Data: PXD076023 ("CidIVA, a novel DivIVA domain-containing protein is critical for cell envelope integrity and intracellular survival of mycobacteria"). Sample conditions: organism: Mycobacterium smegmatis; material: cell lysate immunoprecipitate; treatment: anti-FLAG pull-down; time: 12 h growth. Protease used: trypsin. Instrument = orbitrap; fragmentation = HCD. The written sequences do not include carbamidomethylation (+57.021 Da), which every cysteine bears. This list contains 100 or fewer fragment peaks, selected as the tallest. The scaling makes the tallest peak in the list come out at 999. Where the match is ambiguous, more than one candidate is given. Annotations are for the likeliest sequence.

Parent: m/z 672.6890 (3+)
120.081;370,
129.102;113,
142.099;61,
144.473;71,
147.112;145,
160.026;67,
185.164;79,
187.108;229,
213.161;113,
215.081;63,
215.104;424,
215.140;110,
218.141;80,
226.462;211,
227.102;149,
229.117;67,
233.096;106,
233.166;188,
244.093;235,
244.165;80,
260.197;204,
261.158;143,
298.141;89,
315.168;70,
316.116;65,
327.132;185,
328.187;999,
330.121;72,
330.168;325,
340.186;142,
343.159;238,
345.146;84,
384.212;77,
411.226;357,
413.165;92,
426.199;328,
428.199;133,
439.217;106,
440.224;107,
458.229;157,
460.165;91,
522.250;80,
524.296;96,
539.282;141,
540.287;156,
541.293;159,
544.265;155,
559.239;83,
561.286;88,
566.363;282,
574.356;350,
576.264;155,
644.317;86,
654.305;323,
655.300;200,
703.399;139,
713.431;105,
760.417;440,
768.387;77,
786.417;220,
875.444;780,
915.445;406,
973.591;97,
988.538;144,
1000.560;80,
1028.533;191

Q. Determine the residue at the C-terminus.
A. Lysine (K)

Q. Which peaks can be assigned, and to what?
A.
- y(1), 147.112
- y(2), 260.197
- y(6), 574.356
- y(7), 703.399
- y(8), 760.417
- y(9), 875.444
- y(10), 988.538
- b(2), 261.158
- b(5), 576.264
- b(7), 786.417
- b(8), 915.445
- b(9), 1028.533
- y(1)-H2O, 129.102
- b(6)-H2O, 655.300
- b(7)-H2O, 768.387
- a(2), 233.166
- internal GEG, 244.093
- internal GSAV, 315.168
- internal ADE, 316.116
- internal EPI, 340.186
- internal ADEP, 413.165
- imm. F, 120.081

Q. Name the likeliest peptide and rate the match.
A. FLADEPIELLDGEGSAVIK
Confidence: 0.99
Not ruled out: nothing close

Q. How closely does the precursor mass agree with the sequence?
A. By calculation the m/z is 672.6894, which means an error of -0.6 ppm.

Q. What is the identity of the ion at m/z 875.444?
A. For m/z 875.444, the assignment is y(9): the last 9 residues (DGEGSAVIK), charge 1+.

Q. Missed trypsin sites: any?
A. Zero missed sites.